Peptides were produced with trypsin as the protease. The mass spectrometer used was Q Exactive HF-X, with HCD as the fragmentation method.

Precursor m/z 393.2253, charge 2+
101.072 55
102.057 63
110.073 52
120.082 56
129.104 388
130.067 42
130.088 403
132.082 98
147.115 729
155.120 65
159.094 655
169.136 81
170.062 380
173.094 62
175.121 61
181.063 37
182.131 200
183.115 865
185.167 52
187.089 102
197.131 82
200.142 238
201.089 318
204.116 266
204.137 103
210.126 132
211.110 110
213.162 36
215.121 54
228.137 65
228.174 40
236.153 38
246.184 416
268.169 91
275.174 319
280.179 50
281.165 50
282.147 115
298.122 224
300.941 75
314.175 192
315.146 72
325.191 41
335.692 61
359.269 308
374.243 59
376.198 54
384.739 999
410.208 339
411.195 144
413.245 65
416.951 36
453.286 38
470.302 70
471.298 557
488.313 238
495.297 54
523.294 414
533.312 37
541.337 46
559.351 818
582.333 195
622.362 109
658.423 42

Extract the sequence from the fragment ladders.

The uncharged mass of the precursor at m/z 393.2253 (2+) is 784.436 Da.

y-ion ladder, read starting at the C-terminus, from H2O plus a proton (19.018):
y1 147.115: +128.097 = K
y2 204.137: +57.022 = G
y3 275.174: +71.037 = A
y4 374.243: +99.069 = V
y5 471.298: +97.055 = P
Intact peptide (MH+) less the final y ion: 314.15 = a gap that may be Q + W (this step gives no order)

These steps get as far as [314.15 Da]PVAGK, leaving the gaps open.

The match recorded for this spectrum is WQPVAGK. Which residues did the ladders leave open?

The gap of 314.15 is WQ, calculated 314.138.
Peptide mass: 784.423 Da (calculated).

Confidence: 99%
Annotation: 147.12: y1, 204.14: y2, 275.17: y3, 374.24: y4, 471.30: y5, 236.15: y5²⁺, 315.15: b2, 129.10: y1-H2O, 130.09: y1-NH3, 582.33: y6-NH3, 298.12: b2-NH3, 228.14: internal VAG, 268.17: internal PVA, 325.19: internal QPV, 101.07: imm(Q), 159.09: imm(W)